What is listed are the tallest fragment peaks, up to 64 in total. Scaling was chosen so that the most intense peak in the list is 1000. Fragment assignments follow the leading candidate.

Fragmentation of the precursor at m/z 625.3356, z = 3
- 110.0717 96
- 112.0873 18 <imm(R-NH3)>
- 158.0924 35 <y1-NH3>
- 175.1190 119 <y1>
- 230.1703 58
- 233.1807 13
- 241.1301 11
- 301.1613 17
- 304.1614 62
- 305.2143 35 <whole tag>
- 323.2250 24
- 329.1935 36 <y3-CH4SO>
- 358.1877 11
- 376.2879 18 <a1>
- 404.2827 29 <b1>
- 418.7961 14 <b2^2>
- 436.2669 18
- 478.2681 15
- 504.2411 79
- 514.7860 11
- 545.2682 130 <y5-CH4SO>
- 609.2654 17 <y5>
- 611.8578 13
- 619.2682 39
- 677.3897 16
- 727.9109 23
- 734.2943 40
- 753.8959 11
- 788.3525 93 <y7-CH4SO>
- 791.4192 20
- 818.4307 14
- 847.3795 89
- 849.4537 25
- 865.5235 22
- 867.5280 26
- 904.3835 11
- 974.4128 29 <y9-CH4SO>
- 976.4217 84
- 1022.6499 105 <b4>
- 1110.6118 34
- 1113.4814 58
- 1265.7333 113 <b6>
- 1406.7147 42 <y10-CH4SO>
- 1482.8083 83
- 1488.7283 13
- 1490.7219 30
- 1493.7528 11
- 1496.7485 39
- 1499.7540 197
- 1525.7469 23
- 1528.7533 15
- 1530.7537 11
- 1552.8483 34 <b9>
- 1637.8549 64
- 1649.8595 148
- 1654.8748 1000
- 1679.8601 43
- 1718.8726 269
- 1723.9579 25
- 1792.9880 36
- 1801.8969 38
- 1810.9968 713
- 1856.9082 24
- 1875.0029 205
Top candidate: (tmtpro)-VK(tmtpro)ADQDSEAM(ox)R
Match confidence: 0.90
Lower-ranked matches: nothing close
Modified residues: a TMTpro tag on the N-terminus, a TMTpro tag on K2 and oxidation on M10; Chemical formula: C65[13C]14H134N18[15N]4O27S; Error: -0.6 ppm; Bond coverage: 6 of 10; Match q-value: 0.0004; From protein: Talin-2 isoform X1 (TLN2, A0A9F2NHH7); Position in protein: 2445-2455; Precursor neutral mass: 1872.985 Da

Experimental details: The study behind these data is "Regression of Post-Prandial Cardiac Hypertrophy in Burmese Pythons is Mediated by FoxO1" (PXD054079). The sample was sourced from Python bivittatus. The sample: material: heart ventricle tissue; mixed: pooled feeding timepoints (TMT multiplex). The digestion used trypsin. Instrument = Q Exactive HF-X. Charge deconvolution was applied to those fragments whose charge was readable.